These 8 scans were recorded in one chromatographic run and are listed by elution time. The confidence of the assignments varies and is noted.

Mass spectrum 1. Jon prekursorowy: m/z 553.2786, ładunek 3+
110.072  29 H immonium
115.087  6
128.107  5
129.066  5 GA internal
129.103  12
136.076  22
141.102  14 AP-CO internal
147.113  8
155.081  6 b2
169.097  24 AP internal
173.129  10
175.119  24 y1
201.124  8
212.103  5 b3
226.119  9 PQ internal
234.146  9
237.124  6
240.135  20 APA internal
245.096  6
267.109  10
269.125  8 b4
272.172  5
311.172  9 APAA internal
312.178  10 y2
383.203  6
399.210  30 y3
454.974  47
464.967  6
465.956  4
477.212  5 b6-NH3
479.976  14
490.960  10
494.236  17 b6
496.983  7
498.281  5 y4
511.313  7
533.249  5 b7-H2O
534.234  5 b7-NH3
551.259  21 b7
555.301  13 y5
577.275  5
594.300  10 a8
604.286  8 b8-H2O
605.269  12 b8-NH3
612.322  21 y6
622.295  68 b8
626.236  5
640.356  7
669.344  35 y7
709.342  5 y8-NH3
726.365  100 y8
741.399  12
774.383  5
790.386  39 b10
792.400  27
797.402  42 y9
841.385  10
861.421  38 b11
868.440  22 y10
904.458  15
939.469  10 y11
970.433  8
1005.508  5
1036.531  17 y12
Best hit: PGGGPQGAPAAAGGGGVSHR 99%
Elemental formula: C68H108N26O23 | Monoisotopic mass: 1656.8081 Da | Explained intensity: 69% | Bonds covered: 17 of 19

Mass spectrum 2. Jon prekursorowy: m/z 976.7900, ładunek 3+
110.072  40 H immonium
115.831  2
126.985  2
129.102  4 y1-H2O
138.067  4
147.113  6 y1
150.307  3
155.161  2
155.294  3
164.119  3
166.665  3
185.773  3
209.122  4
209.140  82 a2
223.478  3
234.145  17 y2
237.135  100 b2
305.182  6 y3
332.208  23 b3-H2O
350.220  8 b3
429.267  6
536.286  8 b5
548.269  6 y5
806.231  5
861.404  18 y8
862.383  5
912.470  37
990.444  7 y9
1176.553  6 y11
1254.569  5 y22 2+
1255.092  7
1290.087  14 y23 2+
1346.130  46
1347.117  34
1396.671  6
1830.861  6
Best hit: HVIADQEVMETN[+0.9840]RVESVEPSENEASK 60%; alternatively HVIADQ[+0.9840]EVMETNRVESVEPSENEASK 25%; alternatively none of these 15%

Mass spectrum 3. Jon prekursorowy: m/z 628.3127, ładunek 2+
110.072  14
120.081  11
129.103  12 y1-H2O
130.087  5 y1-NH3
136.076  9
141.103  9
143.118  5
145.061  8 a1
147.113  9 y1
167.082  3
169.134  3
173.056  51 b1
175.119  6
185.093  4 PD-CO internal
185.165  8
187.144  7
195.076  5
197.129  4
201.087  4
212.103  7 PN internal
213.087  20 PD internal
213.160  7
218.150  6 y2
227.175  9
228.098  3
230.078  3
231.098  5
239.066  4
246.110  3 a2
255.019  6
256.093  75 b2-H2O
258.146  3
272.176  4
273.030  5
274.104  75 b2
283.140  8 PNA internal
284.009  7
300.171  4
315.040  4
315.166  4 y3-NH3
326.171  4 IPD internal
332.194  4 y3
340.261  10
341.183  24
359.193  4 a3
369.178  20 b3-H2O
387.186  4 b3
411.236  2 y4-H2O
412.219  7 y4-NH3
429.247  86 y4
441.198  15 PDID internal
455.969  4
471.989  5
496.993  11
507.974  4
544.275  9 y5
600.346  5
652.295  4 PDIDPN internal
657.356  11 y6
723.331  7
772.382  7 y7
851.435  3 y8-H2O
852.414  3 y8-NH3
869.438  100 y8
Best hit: [+43.0058]-ETIPDIDPNAK 99%
Elemental formula: C53H86N14O21 | Monoisotopic mass: 1254.6092 Da | Explained intensity: 72% | Bonds covered: 10 of 10

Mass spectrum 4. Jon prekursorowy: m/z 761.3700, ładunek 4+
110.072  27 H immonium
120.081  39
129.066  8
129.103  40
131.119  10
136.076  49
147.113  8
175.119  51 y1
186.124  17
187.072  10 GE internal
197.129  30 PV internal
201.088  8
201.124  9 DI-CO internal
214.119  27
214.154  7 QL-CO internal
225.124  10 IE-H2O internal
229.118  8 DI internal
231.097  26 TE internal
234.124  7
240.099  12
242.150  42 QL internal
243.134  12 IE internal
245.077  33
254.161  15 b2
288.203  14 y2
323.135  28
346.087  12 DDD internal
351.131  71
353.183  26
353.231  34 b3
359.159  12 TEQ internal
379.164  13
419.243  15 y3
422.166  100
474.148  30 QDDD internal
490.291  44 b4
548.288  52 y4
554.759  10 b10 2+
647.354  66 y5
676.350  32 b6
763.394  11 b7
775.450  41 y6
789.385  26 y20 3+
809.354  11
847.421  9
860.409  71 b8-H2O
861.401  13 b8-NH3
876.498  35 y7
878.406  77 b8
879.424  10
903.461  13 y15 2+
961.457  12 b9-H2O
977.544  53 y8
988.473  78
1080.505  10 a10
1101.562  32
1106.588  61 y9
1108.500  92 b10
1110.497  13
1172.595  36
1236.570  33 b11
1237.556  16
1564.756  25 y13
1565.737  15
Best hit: RPVHGESDTEQLQDDDIETTKVEMLR with an M+1 precursor 90%
Elemental formula: C125H205N37O49S | Monoisotopic mass: 3040.4408 Da | Explained intensity: 61% | Bonds covered: 18 of 25

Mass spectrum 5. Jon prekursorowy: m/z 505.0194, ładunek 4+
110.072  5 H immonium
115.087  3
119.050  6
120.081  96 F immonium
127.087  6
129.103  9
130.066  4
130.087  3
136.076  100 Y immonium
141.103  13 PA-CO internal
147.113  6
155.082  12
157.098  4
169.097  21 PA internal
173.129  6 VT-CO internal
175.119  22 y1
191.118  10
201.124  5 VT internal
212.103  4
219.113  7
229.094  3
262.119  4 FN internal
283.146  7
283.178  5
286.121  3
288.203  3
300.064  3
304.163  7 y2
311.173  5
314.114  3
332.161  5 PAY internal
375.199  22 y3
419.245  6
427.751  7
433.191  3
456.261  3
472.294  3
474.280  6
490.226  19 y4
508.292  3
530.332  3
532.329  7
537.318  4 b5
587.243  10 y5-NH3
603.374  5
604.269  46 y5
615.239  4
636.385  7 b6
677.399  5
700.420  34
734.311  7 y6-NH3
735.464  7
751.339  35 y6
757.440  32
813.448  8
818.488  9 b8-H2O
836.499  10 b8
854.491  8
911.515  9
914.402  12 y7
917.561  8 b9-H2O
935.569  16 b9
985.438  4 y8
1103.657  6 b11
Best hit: KVTHAVVTVPAYFNDAQ[+0.9840]R 99%
Elemental formula: C91H141N25O27 | Monoisotopic mass: 2016.0429 Da | Explained intensity: 66% | Bonds covered: 12 of 17

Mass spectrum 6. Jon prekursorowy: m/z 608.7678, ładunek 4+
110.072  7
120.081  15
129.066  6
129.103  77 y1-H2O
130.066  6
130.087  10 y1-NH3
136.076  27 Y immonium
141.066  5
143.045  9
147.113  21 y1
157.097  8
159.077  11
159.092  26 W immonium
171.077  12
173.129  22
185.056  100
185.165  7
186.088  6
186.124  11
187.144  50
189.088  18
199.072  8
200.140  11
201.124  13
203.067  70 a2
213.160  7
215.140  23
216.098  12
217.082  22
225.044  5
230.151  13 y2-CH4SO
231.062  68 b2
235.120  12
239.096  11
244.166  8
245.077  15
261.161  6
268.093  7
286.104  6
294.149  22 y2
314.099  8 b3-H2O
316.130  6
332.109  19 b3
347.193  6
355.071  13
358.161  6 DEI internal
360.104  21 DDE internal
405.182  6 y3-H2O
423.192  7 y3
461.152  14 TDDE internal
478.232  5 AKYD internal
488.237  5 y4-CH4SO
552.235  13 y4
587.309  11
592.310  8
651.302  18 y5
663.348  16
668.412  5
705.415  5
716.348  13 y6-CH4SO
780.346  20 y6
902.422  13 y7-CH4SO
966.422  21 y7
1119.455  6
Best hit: DDTDDEIAKYDGKWEVEEM[+15.9949]K 90%
Elemental formula: C103H154N24O42S | Monoisotopic mass: 2431.0373 Da | Explained intensity: 49% | Bonds covered: 9 of 19

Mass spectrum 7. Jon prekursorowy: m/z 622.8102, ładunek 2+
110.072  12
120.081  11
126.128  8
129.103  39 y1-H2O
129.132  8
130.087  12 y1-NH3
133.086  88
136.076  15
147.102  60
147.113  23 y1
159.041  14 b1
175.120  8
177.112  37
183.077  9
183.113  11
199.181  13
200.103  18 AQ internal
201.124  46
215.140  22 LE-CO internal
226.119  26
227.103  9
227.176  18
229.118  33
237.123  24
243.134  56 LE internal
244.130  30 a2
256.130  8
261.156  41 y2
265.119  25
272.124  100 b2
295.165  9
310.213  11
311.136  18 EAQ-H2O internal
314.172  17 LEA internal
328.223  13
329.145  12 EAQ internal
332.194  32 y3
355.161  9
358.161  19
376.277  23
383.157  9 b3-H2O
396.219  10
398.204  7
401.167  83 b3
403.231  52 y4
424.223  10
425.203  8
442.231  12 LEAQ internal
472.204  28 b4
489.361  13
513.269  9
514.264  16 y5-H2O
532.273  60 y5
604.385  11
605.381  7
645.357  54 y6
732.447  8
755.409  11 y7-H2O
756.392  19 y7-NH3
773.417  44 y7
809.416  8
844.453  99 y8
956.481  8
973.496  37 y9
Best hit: [+43.0058]-DLEAQIEAANK 99%
Elemental formula: C51H85N15O21 | Monoisotopic mass: 1243.6044 Da | Explained intensity: 60% | Bonds covered: 10 of 10

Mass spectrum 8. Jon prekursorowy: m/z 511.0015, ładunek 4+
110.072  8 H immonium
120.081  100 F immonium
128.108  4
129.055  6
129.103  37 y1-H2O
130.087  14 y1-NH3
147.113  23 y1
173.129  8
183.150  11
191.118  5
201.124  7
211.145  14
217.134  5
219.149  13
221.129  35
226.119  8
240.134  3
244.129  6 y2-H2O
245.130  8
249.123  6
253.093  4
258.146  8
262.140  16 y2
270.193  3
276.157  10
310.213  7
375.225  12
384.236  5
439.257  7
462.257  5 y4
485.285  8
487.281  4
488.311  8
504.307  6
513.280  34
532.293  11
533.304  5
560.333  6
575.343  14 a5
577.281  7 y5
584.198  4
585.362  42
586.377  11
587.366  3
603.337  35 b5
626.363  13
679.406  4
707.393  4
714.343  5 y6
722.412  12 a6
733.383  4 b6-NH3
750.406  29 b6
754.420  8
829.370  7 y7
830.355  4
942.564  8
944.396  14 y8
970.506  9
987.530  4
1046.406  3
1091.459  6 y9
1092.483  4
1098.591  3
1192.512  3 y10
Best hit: [+43.0058]-KRGFAFVTFDDHDTVDK 98%
Elemental formula: C91H133N25O29 | Monoisotopic mass: 2039.9701 Da | Explained intensity: 47% | Bonds covered: 11 of 16
Apparently also in the isolation window: LRNELQTDKPFIPLVEK, charge 4, m/z 510.79; its peaks: b2 270.193, y2 276.157, y3 375.225, b3 384.236, y4 488.311, b4 513.280, y5 585.362, b5 626.363, b6 754.420, y8 942.564, b9 1098.591

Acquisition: This sample is of Homo sapiens origin. Proteolytic enzyme: trypsin. Dissociation method: HCD.